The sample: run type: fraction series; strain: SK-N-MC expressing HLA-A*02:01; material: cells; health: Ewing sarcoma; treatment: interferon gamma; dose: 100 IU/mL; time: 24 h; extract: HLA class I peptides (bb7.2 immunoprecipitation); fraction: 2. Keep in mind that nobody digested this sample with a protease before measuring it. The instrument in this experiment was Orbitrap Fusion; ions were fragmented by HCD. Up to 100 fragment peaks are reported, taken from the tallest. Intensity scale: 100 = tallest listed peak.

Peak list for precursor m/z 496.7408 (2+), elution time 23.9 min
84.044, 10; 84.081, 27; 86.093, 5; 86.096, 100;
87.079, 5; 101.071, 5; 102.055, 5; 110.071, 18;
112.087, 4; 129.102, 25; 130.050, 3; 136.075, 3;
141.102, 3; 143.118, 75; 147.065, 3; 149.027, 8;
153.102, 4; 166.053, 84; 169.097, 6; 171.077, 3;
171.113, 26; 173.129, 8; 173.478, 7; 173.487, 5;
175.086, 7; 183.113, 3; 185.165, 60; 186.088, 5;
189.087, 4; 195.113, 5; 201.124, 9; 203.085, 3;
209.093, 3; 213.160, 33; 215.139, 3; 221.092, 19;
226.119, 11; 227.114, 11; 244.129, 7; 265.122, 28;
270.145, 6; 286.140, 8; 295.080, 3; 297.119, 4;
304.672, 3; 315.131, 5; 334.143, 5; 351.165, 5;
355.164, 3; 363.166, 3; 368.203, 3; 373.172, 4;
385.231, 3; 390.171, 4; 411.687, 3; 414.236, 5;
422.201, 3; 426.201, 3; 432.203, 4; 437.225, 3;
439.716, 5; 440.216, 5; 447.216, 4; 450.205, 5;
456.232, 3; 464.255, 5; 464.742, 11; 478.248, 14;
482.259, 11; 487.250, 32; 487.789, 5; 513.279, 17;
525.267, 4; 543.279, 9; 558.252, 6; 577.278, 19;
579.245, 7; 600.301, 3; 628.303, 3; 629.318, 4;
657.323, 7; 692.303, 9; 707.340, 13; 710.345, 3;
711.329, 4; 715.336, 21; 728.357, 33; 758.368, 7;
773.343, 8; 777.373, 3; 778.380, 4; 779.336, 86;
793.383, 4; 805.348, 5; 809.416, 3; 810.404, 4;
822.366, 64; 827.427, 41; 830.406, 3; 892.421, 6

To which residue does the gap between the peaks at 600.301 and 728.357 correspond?
The spacing comes out at 128.056. That corresponds to glutamine (Q), residue mass 128.059.

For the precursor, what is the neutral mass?
Evaluating 2 × (m/z − 1.00728) gives 991.467 Da.

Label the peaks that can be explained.
166.05 = y(1)+, 265.12 = y(2)+, 450.21 = y(4)+, 579.25 = y(5)+, 707.34 = y(6)+, 822.37 = y(7)+, 411.69 = y(7)++, 171.11 = b(2)+, 286.14 = b(3)+, 414.24 = b(4)+, 543.28 = b(5)+, 600.30 = b(6)+, 728.36 = b(7)+, 827.43 = b(8)+, 201.12 = y(2)-CH4SO+, 758.37 = y(7)-CH4SO+, 805.35 = y(7)-NH3+, 153.10 = b(2)-H2O+, 525.27 = b(5)-H2O+, 710.35 = b(7)-H2O+, 711.33 = b(7)-NH3+, 809.42 = b(8)-H2O+, 810.40 = b(8)-NH3+, 143.12 = a(2)+, 464.74 = parent-CH4SO++, 186.09 = int GQ, 244.13 = int DK, 297.12 = int EGQ-H2O, 315.13 = int EGQ, 355.16 = int DKE-H2O, 373.17 = int DKE, 84.04 = Imm-E-H2O, 84.08 = Imm-K-NH3, 86.10 = Imm-L/I, 101.07 = Imm-Q, 102.06 = Imm-E

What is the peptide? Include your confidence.
GLDKEGQVM(ox)
Posterior probability: 0.99
Further peaks fit a co-eluting peptide: VLSDSRPAM(ox) [z=2] - 213.16 = b(2)+, 334.14 = y(3)+, 577.28 = y(5)+, 692.30 = y(6)+, 779.34 = y(7)+, 892.42 = y(8)+